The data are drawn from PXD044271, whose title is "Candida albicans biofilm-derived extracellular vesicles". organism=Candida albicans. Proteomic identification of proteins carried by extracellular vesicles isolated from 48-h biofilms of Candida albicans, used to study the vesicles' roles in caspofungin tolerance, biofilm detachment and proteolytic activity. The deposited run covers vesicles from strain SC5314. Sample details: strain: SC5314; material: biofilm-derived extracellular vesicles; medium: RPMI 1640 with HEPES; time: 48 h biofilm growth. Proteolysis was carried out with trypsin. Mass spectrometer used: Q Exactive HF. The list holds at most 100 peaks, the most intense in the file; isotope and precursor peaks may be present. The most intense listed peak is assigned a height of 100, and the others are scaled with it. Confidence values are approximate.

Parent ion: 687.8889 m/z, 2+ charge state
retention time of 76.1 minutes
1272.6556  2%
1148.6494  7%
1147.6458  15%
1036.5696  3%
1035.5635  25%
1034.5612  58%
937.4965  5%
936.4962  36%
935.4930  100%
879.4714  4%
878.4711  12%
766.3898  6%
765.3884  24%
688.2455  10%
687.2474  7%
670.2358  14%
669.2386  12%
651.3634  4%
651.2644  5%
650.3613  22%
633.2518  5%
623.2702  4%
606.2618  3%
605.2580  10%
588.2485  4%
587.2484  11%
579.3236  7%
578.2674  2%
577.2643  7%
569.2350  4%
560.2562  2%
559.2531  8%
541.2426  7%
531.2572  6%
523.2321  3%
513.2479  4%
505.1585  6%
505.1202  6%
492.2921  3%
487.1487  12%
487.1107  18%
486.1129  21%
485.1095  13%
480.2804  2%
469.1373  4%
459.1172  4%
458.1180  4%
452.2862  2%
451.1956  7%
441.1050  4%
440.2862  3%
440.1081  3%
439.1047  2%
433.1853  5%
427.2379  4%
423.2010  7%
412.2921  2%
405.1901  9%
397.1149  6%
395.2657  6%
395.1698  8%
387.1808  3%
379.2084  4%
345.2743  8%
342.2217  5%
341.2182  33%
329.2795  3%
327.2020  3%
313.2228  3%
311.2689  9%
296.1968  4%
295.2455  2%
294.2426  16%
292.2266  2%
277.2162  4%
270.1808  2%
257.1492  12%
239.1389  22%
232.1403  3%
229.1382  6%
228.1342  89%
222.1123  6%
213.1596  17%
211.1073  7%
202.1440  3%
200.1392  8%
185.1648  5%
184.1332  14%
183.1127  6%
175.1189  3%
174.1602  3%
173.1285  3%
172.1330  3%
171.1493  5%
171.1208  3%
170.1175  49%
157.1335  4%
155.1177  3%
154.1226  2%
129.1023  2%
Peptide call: LNIVGLDASLFGR
ID confidence: 99%
Calculated monoisotopic mass: 1373.7667 Da; Error: -2.5 ppm; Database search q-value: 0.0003; Neutral mass: 1373.763 Da; Order not fixed by the main ion series: L1-N2
Ion assignments: 175.1189 y1 | 185.1648 int. IV-CO | 200.1392 a2 | 211.1073 b2-NH3 | 213.1596 int. IV | 228.1342 b2 | 229.1382 b2 13C | 232.1403 y2 | 270.1808 int. IVG | 313.2228 a3 | 327.2020 int. NIV | 341.2182 b3 | 342.2217 b3 13C | 379.2084 y3 | 412.2921 a4 | 440.2862 b4 | 480.2804 b5-NH3 | 492.2921 y4 | 579.3236 y5 | 650.3613 y6 | 651.3634 y6 13C | 765.3884 y7 | 766.3898 y7 13C | 878.4711 y8 | 879.4714 y8 13C | 935.4930 y9 | 936.4962 y9 13C | 937.4965 y9 13C2 | 1034.5612 y10 | 1035.5635 y10 13C | 1036.5696 y10 13C2 | 1147.6458 y11 | 1148.6494 y11 13C